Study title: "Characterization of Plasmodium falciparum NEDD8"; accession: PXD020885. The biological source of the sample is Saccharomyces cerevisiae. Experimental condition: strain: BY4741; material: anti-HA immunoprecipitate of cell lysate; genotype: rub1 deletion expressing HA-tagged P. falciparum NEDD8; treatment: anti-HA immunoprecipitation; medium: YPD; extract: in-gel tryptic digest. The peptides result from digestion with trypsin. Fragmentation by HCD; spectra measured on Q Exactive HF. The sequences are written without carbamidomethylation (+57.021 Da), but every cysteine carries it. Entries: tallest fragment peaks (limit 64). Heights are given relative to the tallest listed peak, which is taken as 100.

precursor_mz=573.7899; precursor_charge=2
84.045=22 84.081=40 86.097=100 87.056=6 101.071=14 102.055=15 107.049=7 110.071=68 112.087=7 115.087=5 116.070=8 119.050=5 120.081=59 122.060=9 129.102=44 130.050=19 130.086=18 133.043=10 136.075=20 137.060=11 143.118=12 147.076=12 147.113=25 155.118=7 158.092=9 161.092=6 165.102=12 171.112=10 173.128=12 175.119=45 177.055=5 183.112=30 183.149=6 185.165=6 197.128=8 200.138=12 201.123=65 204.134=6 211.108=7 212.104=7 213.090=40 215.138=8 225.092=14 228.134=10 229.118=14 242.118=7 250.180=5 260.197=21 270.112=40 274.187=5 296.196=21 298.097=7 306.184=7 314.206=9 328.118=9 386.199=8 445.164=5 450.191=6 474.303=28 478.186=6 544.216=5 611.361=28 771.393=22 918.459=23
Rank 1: EVFCHSLVR (0.99)
Modifications: only the fixed ones
Elemental formula: C50H79N15O14S
Calculated mass: 1145.5652 Da
Precursor error: +0.1 ppm
Matched intensity: 49%
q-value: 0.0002
From protein: Valine--tRNA ligase, mitochondrial (VAS1, P07806)
Taxon: Saccharomyces cerevisiae
Fragment assignments:
84.045=22[Imm-E-H2O] 84.081=40[unknown] 86.097=100[Imm-L/I] 87.056=6[unknown] 101.071=14[unknown] 102.055=15[a1] 107.049=7[unknown] 110.071=68[Imm-H] 112.087=7[Imm-R-NH3] 115.087=5[unknown] 116.070=8[unknown] 119.050=5[unknown] 120.081=59[Imm-F] 122.060=9[unknown] 129.102=44[unknown] 130.050=19[unknown] 130.086=18[unknown] 133.043=10[Imm-C(cam)] 136.075=20[unknown] 137.060=11[unknown] 143.118=12[unknown] 147.076=12[unknown] 147.113=25[unknown] 155.118=7[unknown] 158.092=9[y1-NH3] 161.092=6[unknown] 165.102=12[unknown] 171.112=10[unknown] 173.128=12[unknown] 175.119=45[y1] 177.055=5[unknown] 183.112=30[unknown] 183.149=6[unknown] 185.165=6[unknown] 197.128=8[unknown] 200.138=12[unknown] 201.123=65[a2] 204.134=6[unknown] 211.108=7[b2-H2O] 212.104=7[unknown] 213.090=40[unknown] 215.138=8[unknown] 225.092=14[unknown] 228.134=10[unknown] 229.118=14[b2] 242.118=7[unknown] 250.180=5[unknown] 260.197=21[unknown] 270.112=40[unknown] 274.187=5[y2] 296.196=21[unknown] 298.097=7[internal CH] 306.184=7[y5^2] 314.206=9[unknown] 328.118=9[unknown] 386.199=8[y6^2] 445.164=5[internal FCH] 450.191=6[unknown] 474.303=28[y4] 478.186=6[unknown] 544.216=5[unknown] 611.361=28[y5] 771.393=22[y6] 918.459=23[y7]